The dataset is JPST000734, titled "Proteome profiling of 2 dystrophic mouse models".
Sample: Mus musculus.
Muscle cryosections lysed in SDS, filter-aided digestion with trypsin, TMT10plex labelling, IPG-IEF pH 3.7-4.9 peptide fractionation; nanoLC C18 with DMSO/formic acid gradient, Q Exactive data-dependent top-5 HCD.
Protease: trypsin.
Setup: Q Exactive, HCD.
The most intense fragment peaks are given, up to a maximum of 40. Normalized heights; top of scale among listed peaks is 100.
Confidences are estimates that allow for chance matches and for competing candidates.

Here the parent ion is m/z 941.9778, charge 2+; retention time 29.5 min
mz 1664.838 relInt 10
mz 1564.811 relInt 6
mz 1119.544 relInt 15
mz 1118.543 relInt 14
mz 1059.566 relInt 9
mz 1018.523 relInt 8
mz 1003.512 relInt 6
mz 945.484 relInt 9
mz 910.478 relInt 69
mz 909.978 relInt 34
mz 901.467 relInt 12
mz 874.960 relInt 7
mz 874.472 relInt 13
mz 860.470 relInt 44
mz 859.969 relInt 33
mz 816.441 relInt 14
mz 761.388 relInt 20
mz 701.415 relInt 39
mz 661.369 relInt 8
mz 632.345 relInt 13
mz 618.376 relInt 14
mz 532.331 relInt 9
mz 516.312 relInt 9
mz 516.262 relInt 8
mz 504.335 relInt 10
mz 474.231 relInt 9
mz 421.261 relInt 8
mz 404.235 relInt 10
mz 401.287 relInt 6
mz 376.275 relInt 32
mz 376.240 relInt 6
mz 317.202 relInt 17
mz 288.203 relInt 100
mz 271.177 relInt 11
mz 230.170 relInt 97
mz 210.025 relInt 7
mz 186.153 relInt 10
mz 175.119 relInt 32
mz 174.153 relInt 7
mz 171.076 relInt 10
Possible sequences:
#1 (+229.16)-SSK(+100.02)ELEDM(+15.99)NQK(+229.16) - 90%
Modifications: a TMT 6/10/11-plex tag on the N-terminus, succinylation on K3, oxidation on M8 and a TMT 6/10/11-plex tag on K11; Precursor error: +0.8 ppm; Intensity explained: 54%; From protein: Troponin I, fast skeletal muscle (Tnni2, P13412); Neutral mass: 1881.941 Da; Stretches of unproven order: none
Peak assignments: 230.170 = whole tag; 317.202 = b1; 376.240 = a2; 376.275 = y1; 404.235 = b2; 504.335 = y2; 618.376 = y3; 632.345 = b3; 701.415 = y4-CH4SO; 761.388 = b4; 816.441 = y5-CH4SO; 874.472 = b5; 909.978 = precursor-CH4SO 2+; 910.478 = precursor-CH4SO 2+ iso1; 945.484 = y6-CH4SO; 1003.512 = b6; 1118.543 = b7; 1119.544 = b7 iso1